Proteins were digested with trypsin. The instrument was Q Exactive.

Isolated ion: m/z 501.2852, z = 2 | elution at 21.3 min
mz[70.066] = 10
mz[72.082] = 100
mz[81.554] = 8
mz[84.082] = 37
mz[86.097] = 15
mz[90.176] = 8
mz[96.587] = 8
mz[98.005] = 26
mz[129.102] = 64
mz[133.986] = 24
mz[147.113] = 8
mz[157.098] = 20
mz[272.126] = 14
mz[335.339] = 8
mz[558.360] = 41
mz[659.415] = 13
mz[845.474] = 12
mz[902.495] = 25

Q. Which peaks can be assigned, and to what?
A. 147.113 y1+ | 558.360 y5+ | 659.415 y6+ | 845.474 y8+ | 902.495 y9+ | 157.098 b2+ | 272.126 b3+ | 129.102 a2+ | 70.066 imm. P | 72.082 imm. V | 84.082 imm. K-NH3

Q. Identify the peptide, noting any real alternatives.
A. VGDATPSVKK (99%)

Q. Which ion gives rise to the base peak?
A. The signal at m/z 72.082 corresponds to imm. V, namely the immonium ion of valine.